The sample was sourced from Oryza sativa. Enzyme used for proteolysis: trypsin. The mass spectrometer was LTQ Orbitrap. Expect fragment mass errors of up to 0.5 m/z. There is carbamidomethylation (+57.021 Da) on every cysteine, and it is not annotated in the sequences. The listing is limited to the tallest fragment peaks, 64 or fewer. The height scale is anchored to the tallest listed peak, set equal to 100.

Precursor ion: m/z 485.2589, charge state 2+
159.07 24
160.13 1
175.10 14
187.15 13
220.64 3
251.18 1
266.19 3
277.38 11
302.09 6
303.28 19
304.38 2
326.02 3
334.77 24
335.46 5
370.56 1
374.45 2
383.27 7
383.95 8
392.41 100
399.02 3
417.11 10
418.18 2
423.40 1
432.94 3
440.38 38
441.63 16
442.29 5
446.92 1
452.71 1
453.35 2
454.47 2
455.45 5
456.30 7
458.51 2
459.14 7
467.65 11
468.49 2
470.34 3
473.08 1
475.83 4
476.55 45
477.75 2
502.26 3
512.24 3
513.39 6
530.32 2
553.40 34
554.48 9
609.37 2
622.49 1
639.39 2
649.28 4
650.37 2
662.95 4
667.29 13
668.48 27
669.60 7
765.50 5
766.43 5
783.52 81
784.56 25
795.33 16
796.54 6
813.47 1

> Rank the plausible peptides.
SVDDIHKR (confidence 99%)

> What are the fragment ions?
392.41: y(6)(2+)
783.52: y(6)
476.55: precursor-18(2+)
440.38: y(3)
553.40: y(4)
668.48: y(5)
784.56: y(6) M+1
334.77: y(5)(2+)
159.07: a(2)
303.28: y(2)
795.33: b(7)
441.63: y(7)(2+)
175.10: y(1)
667.29: b(6)
187.15: b(2)
277.38: y(4)(2+)
417.11: b(4)
554.48: y(4) M+1
669.60: y(5) M+1
302.09: b(3)
765.50: y(6)-18
649.28: b(6)-18
512.24: b(5)-18
502.26: a(5)
530.32: b(5)
418.18: b(4) M+1

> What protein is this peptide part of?
ATP-dependent 6-phosphofructokinase (PFK, A0A0N7KL42), residues 220 to 227.

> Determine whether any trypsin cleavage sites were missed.
The missed-cleavage count is 1, with no cut after K7.

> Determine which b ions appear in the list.
b2, b3, b4, b5, b6 and b7.